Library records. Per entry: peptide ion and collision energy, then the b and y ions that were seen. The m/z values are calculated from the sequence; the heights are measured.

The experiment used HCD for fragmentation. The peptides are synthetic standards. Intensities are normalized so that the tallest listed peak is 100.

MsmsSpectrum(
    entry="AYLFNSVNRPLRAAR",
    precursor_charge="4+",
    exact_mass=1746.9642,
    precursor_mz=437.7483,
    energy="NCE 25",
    peaks=[
    (235.108,6,"b2+"),
    (418.578,4,"y11+++"),
    (467.600,34,"y12+++"),
    (505.295,100,"y13+++"),
    (559.650,13,"y14+++"),
    (627.363,2,"y11++"),
    (700.897,1,"y12++")
]
)

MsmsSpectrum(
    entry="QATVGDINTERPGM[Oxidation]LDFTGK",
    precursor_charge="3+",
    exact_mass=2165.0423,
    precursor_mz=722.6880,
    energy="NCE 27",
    peaks=[
    (147.113,3,"y1+"),
    (200.103,14,"b2+"),
    (204.134,5,"y2+"),
    (301.151,6,"b3+"),
    (305.182,4,"y3+"),
    (400.219,2,"b4+"),
    (452.250,8,"y4+"),
    (569.290,3,"y10++"),
    (633.811,3,"y11++"),
    (684.335,7,"y12++"),
    (685.352,2,"b7+"),
    (741.356,20,"y13++"),
    (797.898,20,"y14++"),
    (799.394,2,"b8+"),
    (855.412,14,"y15++"),
    (883.923,100,"y16++"),
    (884.418,82,"y8+"),
    (933.457,21,"y17++"),
    (981.471,3,"y9+"),
    (983.981,35,"y18++"),
    (1010.476,1,"b19++"),
    (1019.499,6,"y19++")
]
)

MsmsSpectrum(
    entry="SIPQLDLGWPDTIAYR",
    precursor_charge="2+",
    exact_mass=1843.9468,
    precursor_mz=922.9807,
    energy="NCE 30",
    peaks=[
    (175.119,8,"y1+"),
    (201.123,3,"b2+"),
    (338.182,3,"y2+"),
    (409.219,12,"y3+"),
    (522.303,4,"y4+"),
    (539.319,9,"b5+"),
    (623.351,13,"y5+"),
    (738.378,4,"y6+"),
    (822.923,81,"y14++"),
    (835.431,100,"y7+"),
    (1021.510,28,"y8+"),
    (1078.532,62,"y9+"),
    (1191.616,24,"y10+"),
    (1306.643,33,"y11+"),
    (1419.727,28,"y12+"),
    (1547.785,2,"y13+"),
    (1644.838,7,"y14+")
]
)